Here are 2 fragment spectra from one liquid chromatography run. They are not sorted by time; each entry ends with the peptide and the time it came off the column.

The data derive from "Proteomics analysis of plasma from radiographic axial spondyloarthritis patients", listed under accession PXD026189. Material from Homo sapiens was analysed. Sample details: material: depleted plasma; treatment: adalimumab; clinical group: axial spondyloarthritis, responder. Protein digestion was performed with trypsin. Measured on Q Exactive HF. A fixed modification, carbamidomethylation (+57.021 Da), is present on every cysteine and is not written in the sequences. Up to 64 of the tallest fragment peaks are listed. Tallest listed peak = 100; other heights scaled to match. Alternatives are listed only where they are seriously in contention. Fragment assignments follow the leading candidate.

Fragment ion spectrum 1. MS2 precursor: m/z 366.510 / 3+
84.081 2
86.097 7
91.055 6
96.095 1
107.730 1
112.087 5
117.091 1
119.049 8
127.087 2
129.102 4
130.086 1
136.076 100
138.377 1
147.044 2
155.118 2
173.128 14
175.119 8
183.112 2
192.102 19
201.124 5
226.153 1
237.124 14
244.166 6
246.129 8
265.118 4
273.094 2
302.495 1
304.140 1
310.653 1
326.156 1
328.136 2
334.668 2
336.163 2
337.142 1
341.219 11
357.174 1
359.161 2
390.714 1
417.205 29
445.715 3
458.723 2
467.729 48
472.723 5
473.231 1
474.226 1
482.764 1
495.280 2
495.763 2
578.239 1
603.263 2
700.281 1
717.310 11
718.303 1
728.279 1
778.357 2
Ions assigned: 175.119 y1; 246.129 y3^2+; 310.653 y4^2+; 417.205 y6^2+; 467.729 y7^2+; 265.118 b2; 474.226 y3-17; 603.263 y4-17; 717.310 y5-17; 359.161 y5-17^2+; 458.723 y7-18^2+; 237.124 a2; 173.128 int. TV-28; 183.112 int. TV-18; 201.124 int. TV; 112.087 immonium R-17; 136.076 immonium Y
Hits:
1. YTVNQ(deam)CRR, probability 0.98
Retention time: 10.5 min

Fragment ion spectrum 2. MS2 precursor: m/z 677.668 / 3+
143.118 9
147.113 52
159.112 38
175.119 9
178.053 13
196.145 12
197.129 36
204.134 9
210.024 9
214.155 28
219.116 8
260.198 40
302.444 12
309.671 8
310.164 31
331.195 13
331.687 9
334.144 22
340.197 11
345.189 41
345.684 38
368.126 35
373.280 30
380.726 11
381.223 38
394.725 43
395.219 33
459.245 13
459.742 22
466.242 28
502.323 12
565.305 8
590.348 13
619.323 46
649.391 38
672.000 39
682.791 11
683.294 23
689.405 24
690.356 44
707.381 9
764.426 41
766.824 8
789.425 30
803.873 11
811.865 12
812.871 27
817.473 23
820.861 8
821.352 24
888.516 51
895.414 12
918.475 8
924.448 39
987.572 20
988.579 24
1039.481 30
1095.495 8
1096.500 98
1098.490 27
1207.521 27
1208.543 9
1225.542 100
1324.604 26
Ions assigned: 147.113 y1; 260.198 y2; 373.280 y3; 502.323 y4; 649.391 y5; 764.426 y6; 924.448 y7; 1039.481 y8; 1096.500 y9; 1225.542 y10; 1324.604 y11; 895.414 y15^2+; 707.381 b6; 1207.521 y10-18; 619.323 b5-17; 309.671 b5-18^2+; 310.164 b5-17^2+; 690.356 b6-17; 345.189 b6-18^2+; 345.684 b6-17^2+; 789.425 b7-17; 394.725 b7-18^2+; 395.219 b7-17^2+; 918.475 b8-17; 459.245 b8-18^2+; 459.742 b8-17^2+; 682.791 b12-18^2+; 683.294 b12-17^2+; 820.861 b14-18^2+; 821.352 b14-17^2+; 214.155 a2; 672.000 precursor-17^3+; 466.242 int. KEHA
Hits:
1. QLKEHAVEGDCDFQ(deam)LLK, probability 0.99
Retention time: 45.1 min